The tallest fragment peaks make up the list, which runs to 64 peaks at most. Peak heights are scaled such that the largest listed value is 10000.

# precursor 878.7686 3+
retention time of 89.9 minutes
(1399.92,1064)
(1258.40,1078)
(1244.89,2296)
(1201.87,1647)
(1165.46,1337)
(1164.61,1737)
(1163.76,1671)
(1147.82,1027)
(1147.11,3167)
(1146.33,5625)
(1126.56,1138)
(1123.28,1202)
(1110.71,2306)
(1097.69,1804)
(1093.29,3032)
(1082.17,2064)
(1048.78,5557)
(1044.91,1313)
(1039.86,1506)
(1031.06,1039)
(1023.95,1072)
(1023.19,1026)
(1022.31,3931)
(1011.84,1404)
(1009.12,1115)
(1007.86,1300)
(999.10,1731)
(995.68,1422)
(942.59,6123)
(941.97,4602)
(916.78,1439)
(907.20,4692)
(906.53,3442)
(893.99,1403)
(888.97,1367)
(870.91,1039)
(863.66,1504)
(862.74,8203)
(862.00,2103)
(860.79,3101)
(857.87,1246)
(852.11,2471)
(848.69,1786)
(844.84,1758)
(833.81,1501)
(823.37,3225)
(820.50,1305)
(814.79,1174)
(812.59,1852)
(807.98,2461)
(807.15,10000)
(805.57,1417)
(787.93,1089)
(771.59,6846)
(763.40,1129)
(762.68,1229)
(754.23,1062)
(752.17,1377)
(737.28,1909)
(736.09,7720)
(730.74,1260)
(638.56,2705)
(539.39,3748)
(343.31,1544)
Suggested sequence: SQQKC[Trioxidation]EAAQAAGRFDDEIVPVPVK
Confidence: 85%
Mods: trioxidation on C5; Error: +3.2 ppm; Share of listed intensity explained: 51%; Bond coverage: 14 of 23; Species: Eubacterium maltosivorans; Precursor neutral mass: 2633.284 Da; Order not fixed by the main ion series: S1-Q3, C5-E6, G12-F14, D16-I18, P20-V21, P22-V23
Matched peaks: y3 at 343.31; y5 at 539.39; y6 at 638.56; y9 at 995.68; y10 at 1110.71; y13(2+) at 736.09; y14(2+) at 771.59; y15(2+) at 807.15; y16(2+) at 870.91; y17(2+) at 906.53; y18(2+) at 941.97; y20(2+) at 1082.17; y21(2+) at 1146.33; b6 at 752.17; b7 at 823.37; b9 at 1022.31; b10 at 1093.29; b11 at 1164.61; b15(2+) at 820.50; b18(2+) at 999.10; b19(2+) at 1048.78; b23(2+) at 1244.89; b9 M+1 at 1023.19; b11 M+1 at 1165.46

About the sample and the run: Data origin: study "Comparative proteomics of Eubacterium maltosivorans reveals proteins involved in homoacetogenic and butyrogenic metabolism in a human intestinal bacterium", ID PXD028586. Sample: Eubacterium maltosivorans. Sample details: material: cells; time: late exponential phase. Protein cleavage by trypsin. Acquisition: CID on LTQ Orbitrap. The fragment scans are low resolution (about ±0.5 m/z).